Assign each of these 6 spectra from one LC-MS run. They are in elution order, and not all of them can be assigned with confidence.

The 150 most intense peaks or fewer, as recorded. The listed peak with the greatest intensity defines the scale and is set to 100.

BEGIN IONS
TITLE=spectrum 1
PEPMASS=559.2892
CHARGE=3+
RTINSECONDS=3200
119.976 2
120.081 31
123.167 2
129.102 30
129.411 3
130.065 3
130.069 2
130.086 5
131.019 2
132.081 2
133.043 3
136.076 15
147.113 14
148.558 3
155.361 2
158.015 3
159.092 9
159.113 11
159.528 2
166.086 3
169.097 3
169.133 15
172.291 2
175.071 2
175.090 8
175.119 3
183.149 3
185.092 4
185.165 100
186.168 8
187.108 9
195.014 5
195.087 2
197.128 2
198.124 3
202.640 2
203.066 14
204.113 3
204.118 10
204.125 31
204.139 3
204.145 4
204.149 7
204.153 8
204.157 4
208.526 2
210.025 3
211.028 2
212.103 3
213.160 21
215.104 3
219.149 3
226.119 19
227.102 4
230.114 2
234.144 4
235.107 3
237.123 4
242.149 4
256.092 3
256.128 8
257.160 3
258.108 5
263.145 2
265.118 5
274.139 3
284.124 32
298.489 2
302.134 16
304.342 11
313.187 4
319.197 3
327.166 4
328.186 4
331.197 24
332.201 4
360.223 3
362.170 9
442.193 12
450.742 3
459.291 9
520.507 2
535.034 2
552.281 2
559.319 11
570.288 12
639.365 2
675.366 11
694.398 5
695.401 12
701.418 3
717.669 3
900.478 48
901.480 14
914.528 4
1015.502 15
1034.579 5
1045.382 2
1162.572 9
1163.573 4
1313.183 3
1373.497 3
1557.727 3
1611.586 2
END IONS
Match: LVDSVFDPQTDKPSK [0.99]
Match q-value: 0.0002
Assigned peaks: 147.11 y1 +K, 234.14 y2 +S, 331.20 y3 +P, 459.29 y4 +K, 675.37 y6 +TD, 900.48 y8 +PQ, 450.74 y8 2+, 1015.50 y9 +D, 1162.57 y10 +F, 213.16 b2 +LV, 328.19 b3 +D, 129.10 y1-H2O, 130.09 y1-NH3, 313.19 y3-H2O, 185.17 a2, 284.12 int(VDS-H2O), 302.13 int(VDS), 327.17 int(PQT), 362.17 int(VFD), 442.19 int(DPQT), 570.29 int(PQTDK), 120.08 Imm-F, 186.17 a2 M+1, 332.20 y3 M+1, 901.48 y8 M+1, 1163.57 y10 M+1

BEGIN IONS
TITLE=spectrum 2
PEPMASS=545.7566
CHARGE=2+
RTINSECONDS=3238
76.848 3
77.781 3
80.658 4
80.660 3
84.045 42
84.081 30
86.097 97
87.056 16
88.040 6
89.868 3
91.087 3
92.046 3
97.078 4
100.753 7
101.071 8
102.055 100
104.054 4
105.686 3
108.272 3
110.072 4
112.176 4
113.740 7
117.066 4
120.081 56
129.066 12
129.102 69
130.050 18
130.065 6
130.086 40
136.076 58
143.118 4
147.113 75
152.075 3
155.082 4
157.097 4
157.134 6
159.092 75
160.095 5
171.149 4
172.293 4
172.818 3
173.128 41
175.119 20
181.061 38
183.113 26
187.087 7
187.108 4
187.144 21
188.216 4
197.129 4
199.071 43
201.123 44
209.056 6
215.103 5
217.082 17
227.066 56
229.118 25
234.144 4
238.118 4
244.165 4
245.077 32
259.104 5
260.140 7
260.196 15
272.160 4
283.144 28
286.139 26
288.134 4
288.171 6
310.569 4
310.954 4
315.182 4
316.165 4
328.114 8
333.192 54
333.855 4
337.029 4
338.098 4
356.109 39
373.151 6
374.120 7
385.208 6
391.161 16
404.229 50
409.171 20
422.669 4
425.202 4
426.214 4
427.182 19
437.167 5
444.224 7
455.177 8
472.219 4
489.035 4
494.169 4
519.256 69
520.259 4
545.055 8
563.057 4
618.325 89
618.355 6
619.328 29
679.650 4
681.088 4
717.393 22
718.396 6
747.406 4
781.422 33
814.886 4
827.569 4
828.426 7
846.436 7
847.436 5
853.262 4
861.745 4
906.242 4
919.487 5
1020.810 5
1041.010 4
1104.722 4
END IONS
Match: EDEVVDAWK [0.99]
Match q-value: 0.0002
Assigned peaks: 147.11 y1 +K, 333.19 y2 +W, 404.23 y3 +A, 519.26 y4 +D, 618.33 y5 +V, 717.39 y6 +V, 846.44 y7 +E, 245.08 b2 +ED, 374.12 b3 +E, 129.10 y1-H2O, 130.09 y1-NH3, 315.18 y2-H2O, 316.17 y2-NH3, 828.43 y7-H2O, 227.07 b2-H2O, 356.11 b3-H2O, 455.18 b4-H2O, 102.06 a1, 217.08 a2, 187.11 int(VD-CO), 201.12 int(EV-CO), 215.10 int(VD), 229.12 int(EV), 286.14 int(VDA), 373.15 int(DAW), 385.21 int(VVDA), 472.22 int(VDAW), 84.05 Imm-E-H2O, 84.08 Imm-K-NH3, 88.04 Imm-D, 159.09 Imm-W, 160.10 Imm-W M+1, 520.26 y4 M+1, 619.33 y5 M+1, 718.40 y6 M+1, 847.44 y7 M+1

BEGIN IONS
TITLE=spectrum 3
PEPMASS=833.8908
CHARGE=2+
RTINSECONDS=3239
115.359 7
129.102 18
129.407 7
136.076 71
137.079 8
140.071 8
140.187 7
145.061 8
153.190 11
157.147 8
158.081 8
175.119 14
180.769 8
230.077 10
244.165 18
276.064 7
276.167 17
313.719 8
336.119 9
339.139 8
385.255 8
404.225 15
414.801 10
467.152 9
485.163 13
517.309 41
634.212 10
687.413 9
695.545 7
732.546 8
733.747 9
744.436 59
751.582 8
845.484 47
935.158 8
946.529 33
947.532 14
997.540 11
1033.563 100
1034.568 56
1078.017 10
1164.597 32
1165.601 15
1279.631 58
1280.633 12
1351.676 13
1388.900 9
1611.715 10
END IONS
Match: GDGSADMSTTGGILQTR [0.99]
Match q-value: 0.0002
Assigned peaks: 175.12 y1 +R, 276.17 y2 +T, 404.23 y3 +Q, 517.31 y4 +L, 687.41 y6 +GI, 744.44 y7 +G, 845.48 y8 +T, 946.53 y9 +T, 1033.56 y10 +S, 1164.60 y11 +M, 1279.63 y12 +D, 230.08 b3 +GDG, 634.21 b7, 485.16 b6-H2O, 145.06 a2, 947.53 y9 M+1, 1034.57 y10 M+1, 1165.60 y11 M+1, 1280.63 y12 M+1

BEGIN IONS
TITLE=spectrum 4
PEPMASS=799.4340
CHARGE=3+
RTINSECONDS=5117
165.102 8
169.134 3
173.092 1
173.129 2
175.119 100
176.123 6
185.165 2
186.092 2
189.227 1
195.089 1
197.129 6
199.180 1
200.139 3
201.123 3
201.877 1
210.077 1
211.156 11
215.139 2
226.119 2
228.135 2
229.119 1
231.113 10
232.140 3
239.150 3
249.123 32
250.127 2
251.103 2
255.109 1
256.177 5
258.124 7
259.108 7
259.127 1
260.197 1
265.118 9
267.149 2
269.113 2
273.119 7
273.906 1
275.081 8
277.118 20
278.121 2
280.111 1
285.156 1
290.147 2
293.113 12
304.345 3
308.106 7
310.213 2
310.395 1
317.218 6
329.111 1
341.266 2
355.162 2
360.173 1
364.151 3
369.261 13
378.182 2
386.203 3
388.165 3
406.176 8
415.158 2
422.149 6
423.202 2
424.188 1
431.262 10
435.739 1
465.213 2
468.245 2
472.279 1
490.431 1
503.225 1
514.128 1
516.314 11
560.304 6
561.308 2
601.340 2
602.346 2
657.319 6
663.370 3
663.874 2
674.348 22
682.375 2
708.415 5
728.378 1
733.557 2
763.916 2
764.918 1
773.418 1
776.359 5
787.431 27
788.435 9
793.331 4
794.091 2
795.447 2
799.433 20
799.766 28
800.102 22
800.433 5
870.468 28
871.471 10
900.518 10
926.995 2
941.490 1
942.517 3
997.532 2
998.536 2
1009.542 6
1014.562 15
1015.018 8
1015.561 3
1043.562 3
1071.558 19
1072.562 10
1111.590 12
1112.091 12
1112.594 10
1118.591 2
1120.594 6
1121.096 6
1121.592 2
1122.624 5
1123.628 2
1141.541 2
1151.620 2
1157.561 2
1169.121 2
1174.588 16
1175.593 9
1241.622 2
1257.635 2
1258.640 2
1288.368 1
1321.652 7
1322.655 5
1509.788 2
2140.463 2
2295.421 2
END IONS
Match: RVLPGGQSFEWLRPQELLDR [0.99]
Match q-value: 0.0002
Assigned peaks: 175.12 y1 +R, 290.15 y2 +D, 516.31 y4 +LL, 773.42 y6 +QE, 870.47 y7 +P, 435.74 y7 2+, 663.37 y10 2+ +WLR, 1120.59 y19 2+, 256.18 b2 +RV, 369.26 b3 +L, 708.42 b7, 795.45 b8 +S, 942.52 b9 +F, 1071.56 b10 +E, 1257.64 b11 +W, 763.92 b13 2+ +LR, 997.53 b17 2+, 1111.59 b19 2+ +LD, 273.12 y2-NH3, 386.20 y3-NH3, 1009.54 y8-NH3, 1122.62 y9-NH3, 239.15 b2-NH3, 1509.79 b13-NH3, 341.27 a3, 1043.56 a10, 799.43 p 3+, 310.21 int(VLP), 355.16 int(PQE), 364.15 int(SFE), 468.25 int(PQEL), 176.12 y1 M+1, 663.87 y10 2+ M+1, 799.77 p 3+ M+1, 800.10 p 3+ M+2, 800.43 p 3+ M+3, 871.47 y7 M+1, 1072.56 b10 M+1, 1112.09 b19 2+ M+1, 1112.59 b19 2+ M+2, 1121.10 y19 2+ M+1, 1121.59 y19 2+ M+2, 1123.63 y9-NH3 M+1, 1258.64 b11 M+1

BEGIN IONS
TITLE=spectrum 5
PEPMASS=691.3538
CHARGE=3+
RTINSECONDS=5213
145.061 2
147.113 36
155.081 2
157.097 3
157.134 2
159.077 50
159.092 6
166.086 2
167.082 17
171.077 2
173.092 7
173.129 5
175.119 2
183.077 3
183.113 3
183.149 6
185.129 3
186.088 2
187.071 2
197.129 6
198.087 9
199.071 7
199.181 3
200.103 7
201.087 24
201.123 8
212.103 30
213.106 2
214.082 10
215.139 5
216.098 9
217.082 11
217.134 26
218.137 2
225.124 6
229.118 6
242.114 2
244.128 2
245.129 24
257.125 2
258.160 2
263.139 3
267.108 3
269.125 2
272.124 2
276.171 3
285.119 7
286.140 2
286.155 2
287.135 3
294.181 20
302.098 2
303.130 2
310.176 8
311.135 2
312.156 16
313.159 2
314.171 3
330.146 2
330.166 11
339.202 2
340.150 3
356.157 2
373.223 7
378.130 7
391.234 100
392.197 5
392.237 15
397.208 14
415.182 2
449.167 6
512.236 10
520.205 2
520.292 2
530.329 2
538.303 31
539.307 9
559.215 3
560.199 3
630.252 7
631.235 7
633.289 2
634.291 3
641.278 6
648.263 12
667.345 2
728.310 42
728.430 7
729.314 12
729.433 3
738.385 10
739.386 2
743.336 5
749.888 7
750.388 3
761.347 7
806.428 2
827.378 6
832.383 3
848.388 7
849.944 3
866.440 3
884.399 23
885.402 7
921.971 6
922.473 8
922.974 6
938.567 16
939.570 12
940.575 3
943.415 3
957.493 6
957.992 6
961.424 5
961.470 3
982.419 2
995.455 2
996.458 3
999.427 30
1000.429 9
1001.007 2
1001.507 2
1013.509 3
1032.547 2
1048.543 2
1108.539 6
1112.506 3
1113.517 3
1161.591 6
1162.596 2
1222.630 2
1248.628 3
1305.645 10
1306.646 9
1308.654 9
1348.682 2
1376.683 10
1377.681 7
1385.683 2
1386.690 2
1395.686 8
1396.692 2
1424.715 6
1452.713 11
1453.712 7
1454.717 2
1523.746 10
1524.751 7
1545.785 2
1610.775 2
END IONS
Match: ASAGSSLISREFQAEFPFK [0.99]
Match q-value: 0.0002
Assigned peaks: 147.11 y1 +K, 294.18 y2 +F, 391.23 y3 +P, 538.30 y4 +F, 667.35 y5 +E, 738.39 y6 +A, 866.44 y7 +Q, 1013.51 y8 +F, 1385.68 y11 +SRE, 749.89 y12 2+ +I, 806.43 y13 2+ +L, 849.94 y14 2+ +S, 921.97 y16 2+ +GS, 957.49 y17 2+ +A, 1001.01 y18 2+ +S, 159.08 b2 +AS, 287.14 b4 +AG, 276.17 y2-H2O, 373.22 y3-H2O, 520.29 y4-H2O, 212.10 b3-H2O, 269.13 b4-H2O, 356.16 b5-H2O, 198.09 int(SAG-H2O), 216.10 int(SAG), 303.13 int(SAGS), 392.20 int(FPF), 213.11 b3-H2O M+1, 392.24 y3 M+1, 539.31 y4 M+1, 739.39 y6 M+1, 750.39 y12 2+ M+1, 922.47 y16 2+ M+1, 922.97 y16 2+ M+2, 957.99 y17 2+ M+1, 1001.51 y18 2+ M+1, 1386.69 y11 M+1
Probably co-isolated: QAFDDALAELDGVSEDSYK, charge 3, m/z 691.65; its peaks: 200.10 b2, 310.18 y2, 397.21 y3, 512.24 y4, 641.28 y5, 648.26 b6, 728.31 y6, 761.35 b7, 827.38 y7, 832.38 b8, 884.40 y8, 961.42 b9, 999.43 y9, 1112.51 y10

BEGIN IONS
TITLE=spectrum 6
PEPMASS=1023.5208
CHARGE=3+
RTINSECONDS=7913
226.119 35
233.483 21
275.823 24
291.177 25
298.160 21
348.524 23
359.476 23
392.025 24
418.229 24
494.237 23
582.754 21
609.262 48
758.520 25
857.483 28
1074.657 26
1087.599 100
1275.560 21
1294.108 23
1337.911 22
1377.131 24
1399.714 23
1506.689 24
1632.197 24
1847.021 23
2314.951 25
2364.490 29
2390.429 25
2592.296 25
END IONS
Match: AGHDLDPQLSDYASALLDVGSALIEVAEAK [0.60] / something unlisted [0.40]
Assigned peaks: 418.23 y4, 1087.60 y11, 494.24 b5, 609.26 b6 +D

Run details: Digested with trypsin. Measured on Q Exactive.